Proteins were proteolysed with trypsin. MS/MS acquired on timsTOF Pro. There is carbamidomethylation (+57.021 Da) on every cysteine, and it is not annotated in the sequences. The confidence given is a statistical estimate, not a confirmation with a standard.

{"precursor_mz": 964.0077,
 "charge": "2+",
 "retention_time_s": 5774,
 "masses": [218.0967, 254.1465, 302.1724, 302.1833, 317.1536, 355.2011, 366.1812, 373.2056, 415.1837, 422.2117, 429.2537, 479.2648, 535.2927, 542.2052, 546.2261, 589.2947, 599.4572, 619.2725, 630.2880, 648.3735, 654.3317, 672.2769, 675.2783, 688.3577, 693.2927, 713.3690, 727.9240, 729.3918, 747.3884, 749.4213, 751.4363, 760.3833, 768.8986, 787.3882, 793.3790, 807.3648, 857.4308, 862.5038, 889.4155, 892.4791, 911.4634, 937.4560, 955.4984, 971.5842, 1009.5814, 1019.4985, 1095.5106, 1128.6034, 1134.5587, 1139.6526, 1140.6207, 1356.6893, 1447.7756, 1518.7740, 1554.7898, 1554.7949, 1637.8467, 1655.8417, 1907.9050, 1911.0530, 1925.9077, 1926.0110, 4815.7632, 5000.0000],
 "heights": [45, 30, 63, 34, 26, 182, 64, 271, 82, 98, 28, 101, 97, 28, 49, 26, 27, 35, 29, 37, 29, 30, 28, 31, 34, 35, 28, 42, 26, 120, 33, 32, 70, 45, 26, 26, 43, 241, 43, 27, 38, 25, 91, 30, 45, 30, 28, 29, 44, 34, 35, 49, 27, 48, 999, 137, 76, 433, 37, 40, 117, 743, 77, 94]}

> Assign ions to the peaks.
y(4) 422.2117; y(5) 535.2927; y(6) 648.3735; y(7) 749.4213; y(8) 862.5038; y(9) 1009.5814; y(10) 1140.6207; y(12) 1356.6893; y(14) 1554.7898; y(15) 1655.8417; b(4) 373.2056; b(8) 787.3882; y(14)-H2O^2 768.8986; y(15)-H2O 1637.8467; b(3)-H2O 254.1465; b(4)-H2O 355.2011; prec-NH3^2 955.4984; internal-SIT 302.1724; internal-PTTD 415.1837; internal-PTTDM 546.2261; internal-PTTDMF 693.2927

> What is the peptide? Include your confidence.
- ASITPTTDMFITLLSMGK (firm)

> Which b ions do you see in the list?
b4 and b8.

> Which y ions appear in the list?
y4, y5, y6, y7, y8, y9, y10, y12, y14 and y15.